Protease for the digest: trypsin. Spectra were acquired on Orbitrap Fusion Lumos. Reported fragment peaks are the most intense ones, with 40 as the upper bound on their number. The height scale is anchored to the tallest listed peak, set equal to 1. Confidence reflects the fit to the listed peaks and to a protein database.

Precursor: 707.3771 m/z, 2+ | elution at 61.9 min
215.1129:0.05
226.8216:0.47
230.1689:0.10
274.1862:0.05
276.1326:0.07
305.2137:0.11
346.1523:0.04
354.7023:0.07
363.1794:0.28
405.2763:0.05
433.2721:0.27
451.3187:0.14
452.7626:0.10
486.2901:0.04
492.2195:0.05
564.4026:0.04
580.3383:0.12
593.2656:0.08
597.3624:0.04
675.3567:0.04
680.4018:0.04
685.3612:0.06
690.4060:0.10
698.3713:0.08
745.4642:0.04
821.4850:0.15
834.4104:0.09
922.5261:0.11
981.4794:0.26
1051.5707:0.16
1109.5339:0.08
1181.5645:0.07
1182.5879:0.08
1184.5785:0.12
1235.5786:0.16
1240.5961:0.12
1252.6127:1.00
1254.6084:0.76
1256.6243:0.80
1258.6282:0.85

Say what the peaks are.
363.18: y3 +MGR | 492.22: y4 +E | 593.27: y5 +T | 834.41: y7 +QL | 981.48: y8 +F | 433.27: b1 +[+304.2071]-Q | 580.34: b2 +F | 821.49: b4 +QL | 922.53: b5 +T | 1051.57: b6 +E | 215.11: y2-NH3 | 346.15: y3-NH3 | 405.28: a1 | 680.40: a3 | 698.37: precursor-H2O 2+ | 305.21: tag ion

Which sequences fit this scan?
[+304.2071]-QFQLTEMGR
Estimated confidence: 99%